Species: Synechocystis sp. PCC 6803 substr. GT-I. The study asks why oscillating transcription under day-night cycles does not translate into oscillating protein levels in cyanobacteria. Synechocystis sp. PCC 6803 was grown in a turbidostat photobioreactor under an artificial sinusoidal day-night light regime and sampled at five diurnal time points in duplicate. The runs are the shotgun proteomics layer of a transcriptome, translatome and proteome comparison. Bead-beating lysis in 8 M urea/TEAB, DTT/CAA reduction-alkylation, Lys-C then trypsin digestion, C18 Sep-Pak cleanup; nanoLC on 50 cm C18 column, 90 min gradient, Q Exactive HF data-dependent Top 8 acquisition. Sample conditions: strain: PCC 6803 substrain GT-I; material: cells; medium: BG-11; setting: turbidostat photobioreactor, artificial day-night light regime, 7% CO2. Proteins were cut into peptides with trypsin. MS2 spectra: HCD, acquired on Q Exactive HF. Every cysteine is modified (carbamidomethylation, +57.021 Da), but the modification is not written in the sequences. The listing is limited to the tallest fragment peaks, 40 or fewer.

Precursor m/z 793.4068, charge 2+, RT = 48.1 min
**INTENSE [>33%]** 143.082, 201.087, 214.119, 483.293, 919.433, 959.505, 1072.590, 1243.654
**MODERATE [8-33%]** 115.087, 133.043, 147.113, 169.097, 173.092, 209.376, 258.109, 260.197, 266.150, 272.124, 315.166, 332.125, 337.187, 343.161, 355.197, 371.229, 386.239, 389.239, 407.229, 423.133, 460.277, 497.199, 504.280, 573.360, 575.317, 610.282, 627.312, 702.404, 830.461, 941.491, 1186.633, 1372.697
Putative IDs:
- AAAEGNIEQELAELK (secure)
Monoisotopic mass: 1584.7995 Da | Error: -0.3 ppm | Backbone bonds with an ion: 13 of 14 | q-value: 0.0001 | Protein: Sll0176 protein (sll0176, Q55554) | Observed mass: 1584.799 Da | Stretches of unproven order: none
Ion assignments: y8 (959.505) | y11 (1243.654) | b2 (143.082) | internal AE (201.087) | b3 (214.119) | y9 (1072.590) | y7 (830.461) | y4 (460.277) | y1 (147.113) | y10 (1186.633) | a2 (115.087) | y2 (260.197) | y6 (702.404) | b6-NH3 (497.199) | y5 (573.360) | y12 (1372.697) | y3 (389.239) | y8-H2O (941.491) | internal EQ (258.109) | internal AAE (272.124) | internal AE-CO (173.092) | y3-H2O (371.229) | b7-NH3 (610.282) | b4 (343.161) | a4 (315.166) | b7 (627.312)